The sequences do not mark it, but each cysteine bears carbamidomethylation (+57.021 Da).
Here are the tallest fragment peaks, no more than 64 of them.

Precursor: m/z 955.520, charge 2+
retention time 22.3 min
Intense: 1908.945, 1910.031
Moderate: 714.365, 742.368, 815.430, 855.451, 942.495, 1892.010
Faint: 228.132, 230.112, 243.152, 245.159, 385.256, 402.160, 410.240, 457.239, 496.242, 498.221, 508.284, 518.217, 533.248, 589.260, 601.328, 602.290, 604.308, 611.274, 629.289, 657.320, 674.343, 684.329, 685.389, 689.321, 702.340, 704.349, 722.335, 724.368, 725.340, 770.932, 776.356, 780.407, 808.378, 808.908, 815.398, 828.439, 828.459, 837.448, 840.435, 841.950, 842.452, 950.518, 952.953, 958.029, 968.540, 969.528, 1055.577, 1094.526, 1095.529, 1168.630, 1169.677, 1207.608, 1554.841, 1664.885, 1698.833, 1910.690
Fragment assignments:
b(3) 228.132
y(3) 385.256
internal QTGD 402.160
b(5) 457.239
b(6)-H2O 496.242
y(5) 601.328
b(7)-H2O 611.274
b(7) 629.289
b(8)-H2O 724.368
b(8)-NH3 725.340
b(8) 742.368
y(7) 828.459
b(9)-H2O 837.448
y(15)(2+) 841.950
y(15)(2+)+i 842.452
b(9) 855.451
y(8) 942.495
b(10)-H2O 950.518
b(10) 968.540
y(9) 1055.577
y(14) 1554.841
y(15)-H2O 1664.885
precursor 1910.031
Candidates, best first: {"GGIQTGDILININDTPIR": 0.99}
Formula: C82H140N24O28
Calculated mass: 1909.0269 Da
Organism: Akkermansia muciniphila
Observed mass: 1909.025 Da
Order not shown by the fragments: G1-I3, G6-D7, I12-N13, D14-T15, P16-R18

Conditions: Source organism: Akkermansia muciniphila ATCC BAA-835. Recorded for this sample: strain: ATCC BAA-835; treatment: monoculture; medium: BHI base medium; material: cell pellet; time: 24 h. Proteolysis was carried out with trypsin. The instrument used was timsTOF Pro.